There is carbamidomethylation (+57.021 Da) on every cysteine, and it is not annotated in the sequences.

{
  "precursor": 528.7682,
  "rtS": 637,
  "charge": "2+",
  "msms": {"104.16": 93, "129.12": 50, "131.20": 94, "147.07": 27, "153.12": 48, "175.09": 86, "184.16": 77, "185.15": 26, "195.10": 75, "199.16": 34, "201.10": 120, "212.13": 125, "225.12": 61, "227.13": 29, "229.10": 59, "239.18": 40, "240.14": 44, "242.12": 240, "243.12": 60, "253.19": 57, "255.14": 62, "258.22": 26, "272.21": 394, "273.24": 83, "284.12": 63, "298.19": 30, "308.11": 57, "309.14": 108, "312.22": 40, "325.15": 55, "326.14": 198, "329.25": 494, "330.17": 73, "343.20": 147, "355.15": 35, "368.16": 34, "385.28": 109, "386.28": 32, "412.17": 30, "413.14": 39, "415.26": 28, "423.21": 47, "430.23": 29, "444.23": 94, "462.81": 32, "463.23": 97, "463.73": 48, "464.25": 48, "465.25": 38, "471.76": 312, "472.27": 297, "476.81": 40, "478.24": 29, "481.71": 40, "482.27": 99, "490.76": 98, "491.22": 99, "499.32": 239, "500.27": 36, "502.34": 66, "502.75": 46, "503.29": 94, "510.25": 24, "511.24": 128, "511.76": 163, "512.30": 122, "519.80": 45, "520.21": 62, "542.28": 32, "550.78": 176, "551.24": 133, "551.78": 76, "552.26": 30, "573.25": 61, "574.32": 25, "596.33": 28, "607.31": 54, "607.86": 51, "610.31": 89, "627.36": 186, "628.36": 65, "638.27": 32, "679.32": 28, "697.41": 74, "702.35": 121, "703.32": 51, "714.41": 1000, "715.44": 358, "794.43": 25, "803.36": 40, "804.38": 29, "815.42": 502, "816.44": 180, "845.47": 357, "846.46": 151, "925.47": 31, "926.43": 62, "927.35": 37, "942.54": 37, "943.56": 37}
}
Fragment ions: y(1) +R (175.09); y(2) +P (272.21); y(3) +L (385.28); y(4) +N (499.32); y(5) +Q (627.36); y(6) +S (714.41); y(7) +M (845.47); y(8) +P (942.54); y(8)²⁺ (471.76); b(2) +NP (212.13); b(3) +M (343.20); b(4) +S (430.23); y(2)-NH3 (255.14); y(4)-NH3 (482.27); y(5)-NH3 (610.31); y(6)-NH3 (697.41); y(8)-NH3 (925.47); b(2)-NH3 (195.10); b(3)-H2O (325.15); b(3)-NH3 (326.14); b(4)-H2O (412.17); b(4)-NH3 (413.14); a(2) (184.16); imm(M) (104.16); y(3) isotope (386.28); y(4) isotope (500.27); y(5) isotope (628.36); y(6) isotope (715.44); y(7) isotope (846.46)
Call: NPMSQNLPR [confident, 99%]
Modified residues: none
Elemental formula: C43H73N15O14S
Calculated monoisotopic mass: 1055.5182 Da
Matched intensity: 45%
Cleavages seen: 8 of 8
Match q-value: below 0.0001
Protein: Sulfite reductase (Ferredoxin) (Nmar_0679, A9A486)
Residues: 169-177
Organism: Nitrosopumilus maritimus
Observed mass: 1055.522 Da

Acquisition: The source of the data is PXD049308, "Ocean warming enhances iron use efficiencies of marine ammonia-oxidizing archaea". Sample origin: Nitrosopumilus maritimus SCM1. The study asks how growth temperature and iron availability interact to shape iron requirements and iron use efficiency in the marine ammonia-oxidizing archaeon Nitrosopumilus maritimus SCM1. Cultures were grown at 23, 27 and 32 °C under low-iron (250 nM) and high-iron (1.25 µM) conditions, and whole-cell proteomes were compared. The sample: strain: SCM1; material: whole cells; medium: trace metal clean medium with 1 mM ammonia. The sample was digested using trypsin. Run on Orbitrap Fusion. Expect fragment mass errors of up to 0.5 m/z.